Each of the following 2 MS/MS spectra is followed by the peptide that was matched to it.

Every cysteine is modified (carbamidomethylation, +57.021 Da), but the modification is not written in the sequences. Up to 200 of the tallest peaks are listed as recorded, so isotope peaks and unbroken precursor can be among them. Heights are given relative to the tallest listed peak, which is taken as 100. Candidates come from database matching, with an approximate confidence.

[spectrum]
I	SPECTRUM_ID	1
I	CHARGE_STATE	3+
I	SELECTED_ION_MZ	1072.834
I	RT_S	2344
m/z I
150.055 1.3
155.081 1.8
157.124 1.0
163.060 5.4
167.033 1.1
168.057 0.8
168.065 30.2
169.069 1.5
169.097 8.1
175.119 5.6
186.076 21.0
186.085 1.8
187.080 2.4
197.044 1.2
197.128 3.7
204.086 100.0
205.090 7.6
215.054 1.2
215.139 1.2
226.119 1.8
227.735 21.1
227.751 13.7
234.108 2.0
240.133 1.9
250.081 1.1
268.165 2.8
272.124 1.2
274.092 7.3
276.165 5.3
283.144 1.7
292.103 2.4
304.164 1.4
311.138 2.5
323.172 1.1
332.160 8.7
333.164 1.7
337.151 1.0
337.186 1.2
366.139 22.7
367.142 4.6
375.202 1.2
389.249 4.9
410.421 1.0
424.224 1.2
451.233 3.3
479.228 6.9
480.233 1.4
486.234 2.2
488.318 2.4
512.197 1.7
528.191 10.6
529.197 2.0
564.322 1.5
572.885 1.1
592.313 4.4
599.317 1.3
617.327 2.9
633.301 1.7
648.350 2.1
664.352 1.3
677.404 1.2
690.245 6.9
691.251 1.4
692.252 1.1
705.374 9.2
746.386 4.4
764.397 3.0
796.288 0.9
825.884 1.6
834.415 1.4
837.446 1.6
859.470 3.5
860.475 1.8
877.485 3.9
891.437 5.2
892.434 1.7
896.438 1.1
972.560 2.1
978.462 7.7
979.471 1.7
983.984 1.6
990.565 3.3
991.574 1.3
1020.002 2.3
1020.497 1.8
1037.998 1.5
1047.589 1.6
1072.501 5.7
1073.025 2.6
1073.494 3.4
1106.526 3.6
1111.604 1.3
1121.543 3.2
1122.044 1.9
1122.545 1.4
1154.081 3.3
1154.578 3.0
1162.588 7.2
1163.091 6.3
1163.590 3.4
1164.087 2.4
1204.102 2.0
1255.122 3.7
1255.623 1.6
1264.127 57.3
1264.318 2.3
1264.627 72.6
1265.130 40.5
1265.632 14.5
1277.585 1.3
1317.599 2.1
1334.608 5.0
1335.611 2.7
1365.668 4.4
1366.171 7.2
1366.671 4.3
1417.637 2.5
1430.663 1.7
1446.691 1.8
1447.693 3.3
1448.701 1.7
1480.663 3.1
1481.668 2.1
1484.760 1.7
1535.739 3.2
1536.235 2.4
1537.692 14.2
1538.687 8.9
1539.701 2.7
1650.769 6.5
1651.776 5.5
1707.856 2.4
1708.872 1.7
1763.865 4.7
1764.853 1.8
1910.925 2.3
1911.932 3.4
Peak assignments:
175.119,y1
276.165,y2
389.249,y3
488.318,y4
648.350,y5
705.374,y6
834.415,y7
891.437,y8
978.462,y9
1106.526,y10
1277.585,y12
1334.608,y13
1447.693,y14
1707.856,y16
1020.002,y19++
215.139,b2
617.327,b6
764.397,b7
877.485,b8
990.565,b9
1047.589,b10
1317.599,y13-NH3
1430.663,y14-NH3
197.128,b2-H2O
268.165,b3-H2O
599.317,b6-H2O
746.386,b7-H2O
859.470,b8-H2O
972.560,b9-H2O
168.065,oxonium HexNAc-2H2O
186.076,oxonium HexNAc-H2O
204.086,oxonium HexNAc
366.139,oxonium HexHexNAc
528.191,oxonium Hex2HexNAc
1162.588,Y0++
1264.127,Y1++
1365.668,Y2++
1446.691,Y3++
169.097,internal AP
240.133,internal APA
283.144,internal YF-CO
311.138,internal YF
332.160,internal PAY
424.224,internal YFI
479.228,internal PAYF
592.313,internal PAYFI
169.069,oxonium HexNAc-2H2O iso1
187.080,oxonium HexNAc-H2O iso1
205.090,oxonium HexNAc iso1
333.164,internal PAY iso1
367.142,oxonium HexHexNAc iso1
480.233,internal PAYF iso1
529.197,oxonium Hex2HexNAc iso1
860.475,b8-H2O iso1
892.434,y8 iso1
979.471,y9 iso1
991.574,b9 iso1
1020.497,y19++ iso1
1163.091,Y0++ iso1
1163.590,Y0++ iso2
1164.087,Y0++ iso3
1264.627,Y1++ iso1
1265.130,Y1++ iso2
1265.632,Y1++ iso3
1335.611,y13 iso1
1366.171,Y2++ iso1
1366.671,Y2++ iso2
1448.701,y14 iso1
1708.872,y16 iso1
Candidates:
1. ITAPAYFILGGNQSGEGCVITR plus an N-glycan near 892 Da; its composition is open	90%

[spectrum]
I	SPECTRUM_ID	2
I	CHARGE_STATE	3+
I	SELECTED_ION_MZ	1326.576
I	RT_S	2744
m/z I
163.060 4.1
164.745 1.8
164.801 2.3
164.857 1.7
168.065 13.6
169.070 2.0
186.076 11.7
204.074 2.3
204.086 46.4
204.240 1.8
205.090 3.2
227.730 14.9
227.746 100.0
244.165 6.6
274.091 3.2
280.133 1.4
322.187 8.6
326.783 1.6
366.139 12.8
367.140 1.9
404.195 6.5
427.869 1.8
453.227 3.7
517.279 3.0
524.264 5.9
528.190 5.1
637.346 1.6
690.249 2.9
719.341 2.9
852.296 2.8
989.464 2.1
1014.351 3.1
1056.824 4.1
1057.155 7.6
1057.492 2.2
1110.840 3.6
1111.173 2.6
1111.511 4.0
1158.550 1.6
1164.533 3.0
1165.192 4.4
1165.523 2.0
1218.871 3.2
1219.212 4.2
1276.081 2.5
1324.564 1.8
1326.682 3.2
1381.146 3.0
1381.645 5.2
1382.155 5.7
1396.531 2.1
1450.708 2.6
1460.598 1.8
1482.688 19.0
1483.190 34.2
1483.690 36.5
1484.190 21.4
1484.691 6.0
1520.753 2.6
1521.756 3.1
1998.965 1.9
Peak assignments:
244.165,y2
404.195,y3
517.279,y4
719.341,y6
322.187,b3
453.227,b4
524.264,b5
637.346,b6
168.065,oxonium HexNAc-2H2O
186.076,oxonium HexNAc-H2O
204.086,oxonium HexNAc
366.139,oxonium HexHexNAc
528.190,oxonium Hex2HexNAc
1164.533,Y4+++
1381.146,Y0++
1482.688,Y1++
169.070,oxonium HexNAc-2H2O iso1
205.090,oxonium HexNAc iso1
367.140,oxonium HexHexNAc iso1
1381.645,Y0++ iso1
1382.155,Y0++ iso2
1483.190,Y1++ iso1
1483.690,Y1++ iso2
1484.190,Y1++ iso3
Candidates:
1. AIHMALN(+1216.42)CCGIAGGVEQFISDICPK	90%
Calculated monoisotopic mass: 3976.7085 Da; Intensity explained: 55%; Backbone bonds with an ion: 8 of 24

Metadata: Digestion enzyme: trypsin. Precursors were fragmented using HCD.